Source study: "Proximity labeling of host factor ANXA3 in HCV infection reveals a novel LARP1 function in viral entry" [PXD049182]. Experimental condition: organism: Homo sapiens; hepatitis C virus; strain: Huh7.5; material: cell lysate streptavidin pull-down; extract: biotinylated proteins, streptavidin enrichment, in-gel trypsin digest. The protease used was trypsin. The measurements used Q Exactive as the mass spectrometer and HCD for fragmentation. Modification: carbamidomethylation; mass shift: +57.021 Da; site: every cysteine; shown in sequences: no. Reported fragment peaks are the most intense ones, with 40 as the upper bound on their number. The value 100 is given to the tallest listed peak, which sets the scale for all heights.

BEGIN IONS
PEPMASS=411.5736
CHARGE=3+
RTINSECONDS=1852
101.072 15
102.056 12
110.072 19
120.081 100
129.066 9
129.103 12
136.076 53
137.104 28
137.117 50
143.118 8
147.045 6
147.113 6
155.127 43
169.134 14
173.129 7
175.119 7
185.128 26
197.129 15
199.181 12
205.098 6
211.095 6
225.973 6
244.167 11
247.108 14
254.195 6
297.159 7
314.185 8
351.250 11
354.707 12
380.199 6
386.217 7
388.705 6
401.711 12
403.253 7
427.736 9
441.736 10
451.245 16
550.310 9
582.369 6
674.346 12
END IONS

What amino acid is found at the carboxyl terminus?
That is lysine (K).

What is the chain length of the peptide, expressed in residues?
It has 10 residues.

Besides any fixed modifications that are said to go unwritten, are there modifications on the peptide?
Yes; a heavy SILAC label on R2 and a heavy SILAC label on K10.

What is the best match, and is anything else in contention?
FR(+10.01)HVFGQPVK(+8.01), confident

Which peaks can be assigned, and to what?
[(101.072, "Imm-Q"), (110.072, "Imm-H"), (120.081, "Imm-F"), (137.117, "y1-18"), (155.127, "y1"), (254.195, "y2"), (297.159, "b2-17"), (314.185, "b2"), (351.250, "y3"), (441.736, "b7^2+"), (451.245, "b3"), (550.310, "b4")]